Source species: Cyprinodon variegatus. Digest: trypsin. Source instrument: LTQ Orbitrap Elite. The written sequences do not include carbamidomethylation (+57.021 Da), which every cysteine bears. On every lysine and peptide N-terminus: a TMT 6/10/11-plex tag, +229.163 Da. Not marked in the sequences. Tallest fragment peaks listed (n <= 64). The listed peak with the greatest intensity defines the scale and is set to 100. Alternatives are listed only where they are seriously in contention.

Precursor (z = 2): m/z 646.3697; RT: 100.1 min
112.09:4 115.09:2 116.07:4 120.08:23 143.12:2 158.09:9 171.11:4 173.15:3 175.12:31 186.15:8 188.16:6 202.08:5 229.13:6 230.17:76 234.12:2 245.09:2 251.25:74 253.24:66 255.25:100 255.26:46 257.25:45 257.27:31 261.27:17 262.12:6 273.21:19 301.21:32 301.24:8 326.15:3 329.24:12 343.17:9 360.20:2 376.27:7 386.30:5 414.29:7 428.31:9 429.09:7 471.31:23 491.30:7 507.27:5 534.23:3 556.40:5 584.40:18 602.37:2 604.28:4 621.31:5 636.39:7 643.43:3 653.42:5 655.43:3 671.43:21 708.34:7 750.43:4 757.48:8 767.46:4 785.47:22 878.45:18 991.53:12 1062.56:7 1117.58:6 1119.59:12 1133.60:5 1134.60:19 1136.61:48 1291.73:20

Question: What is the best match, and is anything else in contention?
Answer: AIGLSNFNAR
P(correct): 0.99

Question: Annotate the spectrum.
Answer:
ion	m/z
y1	175.12
y3	360.20
y4	507.27
y5	621.31
y6	708.34
y8	878.45
y9	991.53
b1	301.21
b2	414.29
b3	471.31
b4	584.40
b5	671.43
b6	785.47
y1-NH3	158.09
y2-NH3	229.13
y3-NH3	343.17
y5-NH3	604.28
b5-H2O	653.42
b6-H2O	767.46
a1	273.21
a2	386.30
a4	556.40
a5	643.43
a6	757.48
precursor	1291.73
immonium R-NH3	112.09
immonium F	120.08
cleaved tag	230.17

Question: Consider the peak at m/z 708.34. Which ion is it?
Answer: Ion: y6. m/z: 708.34. Corresponds to the last 6 residues (SNFNAR), charge 1+.

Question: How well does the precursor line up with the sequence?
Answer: The error is +0.1 ppm, given a calculated m/z of 646.3696.